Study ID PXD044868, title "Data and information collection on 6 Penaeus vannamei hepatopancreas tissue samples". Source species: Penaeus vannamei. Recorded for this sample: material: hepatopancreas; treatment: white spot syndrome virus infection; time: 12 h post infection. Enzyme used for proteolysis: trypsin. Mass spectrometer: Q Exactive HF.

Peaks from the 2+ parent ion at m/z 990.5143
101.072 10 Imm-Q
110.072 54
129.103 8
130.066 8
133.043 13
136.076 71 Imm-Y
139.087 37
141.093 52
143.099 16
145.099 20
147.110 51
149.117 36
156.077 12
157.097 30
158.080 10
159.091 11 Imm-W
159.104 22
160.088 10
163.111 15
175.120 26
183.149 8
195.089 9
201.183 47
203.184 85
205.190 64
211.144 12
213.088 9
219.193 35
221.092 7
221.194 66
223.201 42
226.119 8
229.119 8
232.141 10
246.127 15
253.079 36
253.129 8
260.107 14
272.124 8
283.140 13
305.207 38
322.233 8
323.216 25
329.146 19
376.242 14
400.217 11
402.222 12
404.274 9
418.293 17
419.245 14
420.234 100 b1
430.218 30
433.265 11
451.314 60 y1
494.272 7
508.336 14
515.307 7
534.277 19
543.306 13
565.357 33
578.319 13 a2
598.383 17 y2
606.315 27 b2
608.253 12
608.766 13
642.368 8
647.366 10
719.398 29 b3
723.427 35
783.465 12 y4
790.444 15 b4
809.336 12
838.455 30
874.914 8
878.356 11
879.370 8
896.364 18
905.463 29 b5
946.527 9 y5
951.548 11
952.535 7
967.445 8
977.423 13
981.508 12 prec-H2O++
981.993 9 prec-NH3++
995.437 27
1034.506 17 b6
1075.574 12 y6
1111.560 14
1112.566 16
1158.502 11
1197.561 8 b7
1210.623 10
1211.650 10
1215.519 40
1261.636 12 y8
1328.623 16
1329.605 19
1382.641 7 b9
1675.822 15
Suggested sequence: [iTRAQ8plex]-DWLADEYGQFK[iTRAQ8plex] - near certain
Modifications: an iTRAQ 8-plex tag on the N-terminus and an iTRAQ 8-plex tag on K11
Formula: C78[13C]14H134N20[15N]2O26
Calculated mass: 1979.0250 Da
Bond coverage: 9 of 10
Protein: Putative acid sphingomyelinase-like phosphodiesterase 3b (C7M84_006065, A0A3R7QRD7)
Species: Penaeus vannamei
Order not fixed by the main ion series: G8-Q9